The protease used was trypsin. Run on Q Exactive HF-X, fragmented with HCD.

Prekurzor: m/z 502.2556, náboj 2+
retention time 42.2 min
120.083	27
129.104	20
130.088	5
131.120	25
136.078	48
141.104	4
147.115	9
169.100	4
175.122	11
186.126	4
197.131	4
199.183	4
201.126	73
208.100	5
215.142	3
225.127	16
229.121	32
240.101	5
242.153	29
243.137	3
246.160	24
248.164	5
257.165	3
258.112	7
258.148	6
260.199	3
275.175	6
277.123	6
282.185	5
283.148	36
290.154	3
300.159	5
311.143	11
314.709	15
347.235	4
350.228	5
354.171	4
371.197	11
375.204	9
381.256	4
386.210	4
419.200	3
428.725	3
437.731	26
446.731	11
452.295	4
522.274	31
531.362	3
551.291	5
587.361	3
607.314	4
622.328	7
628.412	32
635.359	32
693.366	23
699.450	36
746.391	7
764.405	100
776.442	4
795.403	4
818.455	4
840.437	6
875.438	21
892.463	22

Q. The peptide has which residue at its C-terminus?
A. Lysine (K).

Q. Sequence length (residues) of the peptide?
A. Residue count: 8.

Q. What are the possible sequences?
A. YFAAFEQK
Match confidence: firm
Alternatives: nothing close

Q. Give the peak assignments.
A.
  120.08 Imm-F
  129.10 y1-H2O
  130.09 y1-NH3
  136.08 Imm-Y
  147.12 y1
  257.17 y2-H2O
  258.15 y2-NH3
  275.18 y2
  283.15 a2
  290.15 FAA internal
  311.14 b2
  386.21 y3-H2O
  419.20 AAFE internal
  551.29 y4
  622.33 y5
  693.37 y6
  840.44 y7

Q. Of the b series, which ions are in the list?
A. b2.

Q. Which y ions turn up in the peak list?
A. y1, y2, y4, y5, y6 and y7.

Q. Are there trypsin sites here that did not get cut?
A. None were missed.

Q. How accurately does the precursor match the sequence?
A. Calc. m/z 502.2478, error +15.5 ppm.